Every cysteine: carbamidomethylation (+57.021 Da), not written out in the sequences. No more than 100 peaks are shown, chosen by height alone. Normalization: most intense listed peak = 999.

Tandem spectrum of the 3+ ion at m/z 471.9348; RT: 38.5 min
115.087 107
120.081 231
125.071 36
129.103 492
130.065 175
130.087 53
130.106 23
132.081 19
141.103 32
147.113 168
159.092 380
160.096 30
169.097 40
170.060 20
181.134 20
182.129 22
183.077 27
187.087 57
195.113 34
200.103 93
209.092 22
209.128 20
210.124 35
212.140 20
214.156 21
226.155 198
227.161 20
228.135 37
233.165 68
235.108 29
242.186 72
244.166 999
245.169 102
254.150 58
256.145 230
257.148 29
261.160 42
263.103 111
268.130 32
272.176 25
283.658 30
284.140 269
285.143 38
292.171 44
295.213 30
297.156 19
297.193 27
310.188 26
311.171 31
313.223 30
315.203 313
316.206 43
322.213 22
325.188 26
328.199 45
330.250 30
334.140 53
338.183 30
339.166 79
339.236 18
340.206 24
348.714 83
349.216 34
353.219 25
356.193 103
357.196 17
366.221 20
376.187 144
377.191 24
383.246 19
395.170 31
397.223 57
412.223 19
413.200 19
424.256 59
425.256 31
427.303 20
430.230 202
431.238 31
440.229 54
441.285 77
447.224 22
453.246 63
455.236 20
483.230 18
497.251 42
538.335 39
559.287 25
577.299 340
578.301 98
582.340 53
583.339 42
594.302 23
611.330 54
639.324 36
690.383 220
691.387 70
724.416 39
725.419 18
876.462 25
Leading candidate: LKAQPWLFDAPK
Assignment confidence: 0.99
Mods: none
Elemental formula: C69H104N16O16
Calculated monoisotopic mass: 1412.7816 Da
Precursor mass error: +0.7 ppm
Order not fixed by the main ion series: L1-K2
Fragment assignments: 147.113: y1, 244.166: y2, 315.203: y3, 430.230: y4, 577.299: y5, 690.383: y6, 876.462: y7, 242.186: b2, 313.223: b3, 441.285: b4, 538.335: b5, 724.416: b6, 129.103: y1-H2O, 130.087: y1-NH3, 226.155: y2-H2O, 297.193: y3-H2O, 412.223: y4-H2O, 413.200: y4-NH3, 559.287: y5-H2O, 295.213: b3-H2O, 424.256: b4-NH3, 212.140: b4-H2O 2+, 261.160: b5-NH3 2+, 141.103: int. AP-CO, 169.097: int. AP, 200.103: int. AQ, 235.108: int. FD-CO, 256.145: int. PW-CO, 263.103: int. FD, 284.140: int. PW, 297.156: int. AQP, 328.199: int. KAQ, 334.140: int. FDA, 376.187: int. LFD, 397.223: int. PWL, 447.224: int. LFDA, 120.081: F immonium, 159.092: W immonium, 130.106: y1-H2O isotope, 160.096: W immonium isotope, 227.161: y2-H2O isotope, 245.169: y2 isotope, 257.148: int. PW-CO isotope, 285.143: int. PW isotope, 316.206: y3 isotope, 377.191: int. LFD isotope, 425.256: b4-NH3 isotope, 578.301: y5 isotope, 691.387: y6 isotope, 725.419: b6 isotope

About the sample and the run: Conditions of this sample: run type: standard. Spectra were acquired by HCD fragmentation. Material: synthetic peptides.